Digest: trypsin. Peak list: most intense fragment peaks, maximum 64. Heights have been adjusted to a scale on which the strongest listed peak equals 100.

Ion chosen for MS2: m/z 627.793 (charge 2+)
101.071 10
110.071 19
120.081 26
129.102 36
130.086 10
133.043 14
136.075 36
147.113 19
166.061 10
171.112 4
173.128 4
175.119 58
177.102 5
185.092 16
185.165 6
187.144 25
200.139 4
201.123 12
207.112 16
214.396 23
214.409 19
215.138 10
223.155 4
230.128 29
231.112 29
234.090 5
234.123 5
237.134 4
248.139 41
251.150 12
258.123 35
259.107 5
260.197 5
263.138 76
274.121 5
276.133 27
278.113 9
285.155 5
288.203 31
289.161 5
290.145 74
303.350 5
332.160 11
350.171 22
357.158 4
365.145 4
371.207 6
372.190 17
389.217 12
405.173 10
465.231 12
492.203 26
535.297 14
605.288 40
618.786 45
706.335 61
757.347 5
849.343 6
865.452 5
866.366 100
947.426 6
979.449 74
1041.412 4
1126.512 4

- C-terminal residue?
  Arginine [R].

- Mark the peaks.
  * 101.07 = a1+
* 120.08 = Imm-F
* 133.04 = Imm-C(cam)
* 173.13 = internal IS-CO
* 175.12 = y1+
* 187.14 = internal TI-CO
* 201.12 = internal IS
* 215.14 = internal TI
* 248.14 = a2+
* 258.12 = b2-H2O+
* 259.11 = b2-NH3+
* 274.12 = internal IC(+57.02)
* 276.13 = b2+
* 290.15 = y2+
* 371.21 = b3-H2O+
* 372.19 = b3-NH3+
* 389.22 = b3+
* 405.17 = y3+
* 492.20 = y4+
* 605.29 = y5+
* 618.79 = parent-H2O++
* 706.34 = y6+
* 849.34 = y7-NH3+
* 866.37 = y7+
* 947.43 = b8-H2O+
* 979.45 = y8+
* 1126.51 = y9+

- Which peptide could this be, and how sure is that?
  QFIC(+57.02)TISDDR, probability 99%

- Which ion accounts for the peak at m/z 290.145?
  The peak at m/z 290.145 is the ion y2+, which here means the last 2 residues (DR), charge 1+.

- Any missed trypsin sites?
  Count: 0.